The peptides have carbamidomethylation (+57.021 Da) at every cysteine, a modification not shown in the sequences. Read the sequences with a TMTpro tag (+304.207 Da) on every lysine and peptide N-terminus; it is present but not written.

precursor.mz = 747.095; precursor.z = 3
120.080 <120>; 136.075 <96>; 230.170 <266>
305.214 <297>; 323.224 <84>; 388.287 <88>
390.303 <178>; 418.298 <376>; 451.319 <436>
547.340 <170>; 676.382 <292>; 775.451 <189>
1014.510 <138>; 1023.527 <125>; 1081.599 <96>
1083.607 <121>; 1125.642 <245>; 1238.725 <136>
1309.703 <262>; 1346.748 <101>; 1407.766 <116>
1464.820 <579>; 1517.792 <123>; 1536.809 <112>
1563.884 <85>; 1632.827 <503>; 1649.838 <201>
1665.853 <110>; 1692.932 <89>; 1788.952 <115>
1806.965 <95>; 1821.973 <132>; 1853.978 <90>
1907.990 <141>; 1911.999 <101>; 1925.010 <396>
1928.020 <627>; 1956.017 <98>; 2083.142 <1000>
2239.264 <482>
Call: IEEVPELPLVVEDK plus a sodium ion in place of a proton (+21.982 Da), site not determined (prob. 0.90)
From protein: Large ribosomal subunit protein uL4 (Rpl4, Q9D8E6)
Location: 144-157
Labelled peaks: tag ion at 305.214, a1 at 390.303, b1 at 418.298, y1 at 451.319, b2 at 547.340, b3 at 676.382, b4 at 775.451, b6 at 1023.527, b9 at 1346.748, y10 at 1464.820, y11 at 1563.884, y12 at 1692.932, b13 at 1788.952, y13 at 1821.973, precursor at 2239.264

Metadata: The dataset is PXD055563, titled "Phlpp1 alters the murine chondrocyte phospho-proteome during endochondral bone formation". Derived from Mus musculus. Conditions of this sample: material: chondrocytes; extract: total protein (unenriched); fraction: 09. Protease used: trypsin. Instrument | Orbitrap Fusion Lumos.